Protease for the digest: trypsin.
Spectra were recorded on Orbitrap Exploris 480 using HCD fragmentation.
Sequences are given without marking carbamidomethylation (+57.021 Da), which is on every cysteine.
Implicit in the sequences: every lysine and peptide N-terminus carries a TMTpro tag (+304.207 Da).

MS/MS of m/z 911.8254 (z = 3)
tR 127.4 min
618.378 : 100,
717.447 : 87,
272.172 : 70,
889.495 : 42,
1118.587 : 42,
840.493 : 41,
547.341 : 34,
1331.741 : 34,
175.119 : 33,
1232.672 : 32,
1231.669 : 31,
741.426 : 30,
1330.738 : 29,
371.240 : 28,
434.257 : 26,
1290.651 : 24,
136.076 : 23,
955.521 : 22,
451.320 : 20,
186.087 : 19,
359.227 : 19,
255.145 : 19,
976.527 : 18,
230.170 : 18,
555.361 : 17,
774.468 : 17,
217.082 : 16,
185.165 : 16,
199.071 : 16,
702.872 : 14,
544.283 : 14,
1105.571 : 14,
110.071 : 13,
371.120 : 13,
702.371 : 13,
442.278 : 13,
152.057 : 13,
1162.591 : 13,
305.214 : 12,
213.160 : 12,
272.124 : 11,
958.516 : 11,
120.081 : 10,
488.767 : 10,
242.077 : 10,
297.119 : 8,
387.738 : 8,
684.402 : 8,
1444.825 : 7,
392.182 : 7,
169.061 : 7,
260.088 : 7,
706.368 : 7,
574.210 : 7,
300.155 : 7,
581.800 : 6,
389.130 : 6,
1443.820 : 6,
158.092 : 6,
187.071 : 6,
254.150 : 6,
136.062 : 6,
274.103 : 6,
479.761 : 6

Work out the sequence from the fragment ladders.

Converting the precursor at m/z 911.8254 (3+) to neutral mass gives 2732.454 Da.

y-ion ladder, read starting at the C-terminus, from H2O plus a proton (19.018):
y1 175.119: +156.101 = R
y2 272.172: +97.053 = P
y3 371.240: +99.068 = V
y4 442.278: +71.038 = A
y5 555.361: +113.083 = L/I
y6 684.402: +129.041 = E
y7 741.426: +57.024 = G
y8 840.493: +99.067 = V
y9 955.521: +115.028 = D
y10 1118.587: +163.066 = Y
y11 1231.669: +113.082 = L/I
y12 1330.738: +99.069 = V
y13 1443.820: +113.082 = L/I
Beyond the last y ion, up to the whole peptide (MH+): 1289.64 = an open gap

b series, reading in from the N-terminus, initial value a proton (1.007):
b1 434.257: +433.250 = E with the terminal +304.21
b2 547.341: +113.084 = L/I
b3 618.378: +71.037 = A
b4 717.447: +99.069 = V
b5 774.468: +57.021 = G
b6 889.495: +115.027 = D
b7 976.527: +87.032 = S
b8 1105.571: +129.044 = E
b9 1162.591: +57.020 = G
b10 1290.651: +128.060 = Q

The match is the peptide EIAVGDSEGQIVIYDVGEIAVPR. Its calculated mass is 2732.456 Da. The steps do not tell L from I, so the letters chosen there are not shown by the ladders.

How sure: 99%
Fragment assignments: y1 175.119, y2 272.172, y3 371.240, y4 442.278, y5 555.361, y6 684.402, y7 741.426, y8 840.493, y9 955.521, y10 1118.587, y11 1231.669, y12 1330.738, y13 1443.820, b1 434.257, b2 547.341, b3 618.378, b4 717.447, b5 774.468, b6 889.495, b7 976.527, b8 1105.571, b9 1162.591, b10 1290.651, y1-NH3 158.092, y2-NH3 255.145, b7-H2O 958.516, int EG-H2O 169.061, int IV-CO 185.165, int GQ 186.087, int EG 187.071, int SE-H2O 199.071, int IV 213.160, int SE 217.082, int GDS-H2O 242.077, int GDS 260.088, int VGD 272.124, int SEG 274.103, int GEI 300.155, int GDSE 389.130, int IYD 392.182, Imm-Y 136.076, cleaved tag 305.214, y11 iso1 1232.672, y12 iso1 1331.741, y13 iso1 1444.825